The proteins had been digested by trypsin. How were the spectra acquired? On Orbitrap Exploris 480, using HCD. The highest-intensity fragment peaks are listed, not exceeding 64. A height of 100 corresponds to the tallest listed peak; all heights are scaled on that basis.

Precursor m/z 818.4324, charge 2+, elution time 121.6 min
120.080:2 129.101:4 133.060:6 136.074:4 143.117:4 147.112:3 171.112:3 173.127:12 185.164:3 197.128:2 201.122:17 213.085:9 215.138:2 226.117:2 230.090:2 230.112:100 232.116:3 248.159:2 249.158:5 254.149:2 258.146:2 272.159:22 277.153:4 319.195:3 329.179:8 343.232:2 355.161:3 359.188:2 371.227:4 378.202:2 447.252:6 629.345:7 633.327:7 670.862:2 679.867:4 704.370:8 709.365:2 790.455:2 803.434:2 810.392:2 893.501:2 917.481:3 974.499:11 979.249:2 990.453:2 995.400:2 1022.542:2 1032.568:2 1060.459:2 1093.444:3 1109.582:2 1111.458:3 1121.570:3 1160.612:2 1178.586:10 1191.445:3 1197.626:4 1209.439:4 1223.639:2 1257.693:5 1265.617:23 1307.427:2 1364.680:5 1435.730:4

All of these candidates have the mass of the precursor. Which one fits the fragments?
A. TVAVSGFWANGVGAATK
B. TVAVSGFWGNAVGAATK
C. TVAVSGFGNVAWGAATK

TVAVSGFGNVAWGAATK, option C.

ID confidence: 0.90
Ion assignments:
y1: 147.11
y2: 248.16
y3: 319.20
y5: 447.25
y6: 633.33
y7: 704.37
y8: 803.43
y9: 917.48
y10: 974.50
y11: 1121.57
y12: 1178.59
y13: 1265.62
y14: 1364.68
y15: 1435.73
b2: 201.12
b3: 272.16
b4: 371.23
y1-H2O: 129.10
y15-H2O++: 709.37
b3-H2O: 254.15
a2: 173.13
a4: 343.23
imm F: 120.08